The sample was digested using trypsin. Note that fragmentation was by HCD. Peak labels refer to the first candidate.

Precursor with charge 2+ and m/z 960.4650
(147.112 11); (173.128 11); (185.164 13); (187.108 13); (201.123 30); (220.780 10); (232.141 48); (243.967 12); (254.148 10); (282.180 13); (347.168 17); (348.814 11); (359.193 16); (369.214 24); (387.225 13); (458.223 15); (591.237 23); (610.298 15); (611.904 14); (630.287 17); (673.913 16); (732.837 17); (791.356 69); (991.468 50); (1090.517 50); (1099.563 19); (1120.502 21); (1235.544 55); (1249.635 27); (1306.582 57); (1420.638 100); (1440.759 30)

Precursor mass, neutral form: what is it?
1918.915 Da, i.e. (m/z − 1.00728) × 2.

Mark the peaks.
173.128 a2, 187.108 int. SV, 201.123 b2, 232.141 y2, 282.180 b3-H2O, 347.168 y3, 369.214 b4-H2O, 387.225 b4, 591.237 y5, 791.356 y7, 991.468 y9, 1235.544 y11, 1306.582 y12, 1420.638 y13

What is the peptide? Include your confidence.
1. ISVSINADESITVEDDGR, almost certain

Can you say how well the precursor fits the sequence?
+1.8 ppm, based on a calculated m/z of 960.4633.

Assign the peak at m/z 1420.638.
The signal at m/z 1420.638 corresponds to y13, namely the last 13 residues (NADESITVEDDGR), charge 1+.

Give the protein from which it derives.
DNA gyrase subunit B (gyrB, Q6MRR8, Bdellovibrio bacteriovorus), residues 62 to 79.